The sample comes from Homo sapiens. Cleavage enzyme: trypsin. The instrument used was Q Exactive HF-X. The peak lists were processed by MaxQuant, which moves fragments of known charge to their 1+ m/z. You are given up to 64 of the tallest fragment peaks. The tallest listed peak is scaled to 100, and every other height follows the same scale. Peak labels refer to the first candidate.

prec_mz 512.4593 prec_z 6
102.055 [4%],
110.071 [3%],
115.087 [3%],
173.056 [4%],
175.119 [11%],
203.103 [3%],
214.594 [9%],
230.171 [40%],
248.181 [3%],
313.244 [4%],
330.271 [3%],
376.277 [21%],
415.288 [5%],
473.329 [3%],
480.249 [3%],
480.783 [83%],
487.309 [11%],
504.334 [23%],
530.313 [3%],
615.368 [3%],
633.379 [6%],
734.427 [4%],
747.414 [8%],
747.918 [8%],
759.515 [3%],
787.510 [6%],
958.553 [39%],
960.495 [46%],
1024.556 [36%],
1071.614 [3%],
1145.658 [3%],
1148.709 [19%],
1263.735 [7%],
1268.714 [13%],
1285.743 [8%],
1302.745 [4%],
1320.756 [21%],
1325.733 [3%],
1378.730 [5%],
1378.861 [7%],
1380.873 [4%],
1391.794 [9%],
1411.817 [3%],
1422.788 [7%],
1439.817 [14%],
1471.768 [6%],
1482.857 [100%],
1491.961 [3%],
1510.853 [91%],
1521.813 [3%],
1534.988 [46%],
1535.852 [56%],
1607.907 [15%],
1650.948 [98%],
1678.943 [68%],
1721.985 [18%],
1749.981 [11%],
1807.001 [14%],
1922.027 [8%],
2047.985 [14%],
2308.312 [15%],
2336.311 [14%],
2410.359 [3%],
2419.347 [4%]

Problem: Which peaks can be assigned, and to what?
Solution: 102.055: immonium E, 173.056: int GD, 230.171: whole tag, 376.277: y1, 415.288: int GK(+229.16), 487.309: y2-NH3, 504.334: y2, 530.313: int DGK(+229.16), 615.368: y3-H2O, 633.379: y3, 734.427: y4, 747.414: b13-NH3²⁺, 747.918: b13-NH3²⁺ iso1, 759.515: a3, 787.510: b3, 1148.709: y6, 1263.735: y7, 1268.714: b10-NH3, 1285.743: b10, 1302.745: y8-H2O, 1320.756: y8, 1391.794: y9, 1411.817: a12, 1422.788: b12-NH3, 1439.817: b12, 1482.857: a13, 1510.853: b13, 1607.907: b14, 1650.948: a15, 1678.943: b15, 1721.985: a16, 1749.981: b16, 1807.001: b17, 1922.027: b18, 2308.312: a20, 2336.311: b20, 2419.347: b21-H2O

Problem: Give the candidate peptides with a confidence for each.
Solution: (+229.16)-K(+229.16)AEGGGGGGRPGAPAAGDGK(+229.16)TEQK(+229.16)
Conf.: 99%

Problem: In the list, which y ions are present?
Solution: y1, y2, y3, y4, y6, y7, y8 and y9.

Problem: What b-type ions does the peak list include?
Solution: b3, b10, b12, b13, b14, b15, b16, b17, b18 and b20.

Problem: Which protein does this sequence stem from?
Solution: Heterogeneous nuclear ribonucleoprotein U (HNRNPU, Q00839), residues 215 to 238.